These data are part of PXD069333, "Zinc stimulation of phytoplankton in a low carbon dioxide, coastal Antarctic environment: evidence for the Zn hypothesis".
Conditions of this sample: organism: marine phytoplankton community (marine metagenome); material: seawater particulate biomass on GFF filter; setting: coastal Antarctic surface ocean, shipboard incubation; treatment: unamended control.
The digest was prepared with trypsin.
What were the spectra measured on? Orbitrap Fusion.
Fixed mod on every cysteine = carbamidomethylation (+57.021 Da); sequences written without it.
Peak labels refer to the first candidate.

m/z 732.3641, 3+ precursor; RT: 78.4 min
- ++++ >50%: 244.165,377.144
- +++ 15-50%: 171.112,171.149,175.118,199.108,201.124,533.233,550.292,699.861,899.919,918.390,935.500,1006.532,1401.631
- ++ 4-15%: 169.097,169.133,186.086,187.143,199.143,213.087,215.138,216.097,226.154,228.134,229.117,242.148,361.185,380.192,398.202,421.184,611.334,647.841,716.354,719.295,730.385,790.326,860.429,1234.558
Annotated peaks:
171.149,a(2)
175.118,y(1)
199.143,b(2)
361.185,y(3)
398.202,internal PDGK
533.233,y(5)
719.295,y(7)
730.385,b(16)-NH3++
790.326,y(8)
860.429,b(19)++
899.919,y(19)++
918.390,y(10)
1401.631,y(15)
Possible peptides:
* VVPTPDGKPAPAFGAAADGDADR (90%)
Chemical formula: C95H147N27O33 | Monoisotopic mass: 2194.0655 Da | Backbone bonds with an ion: 10 of 22 | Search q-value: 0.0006 | Order not fixed by the main ion series: P3-T4, P5-K8, P9-F13, G14-A15, A17-D18, A21-D22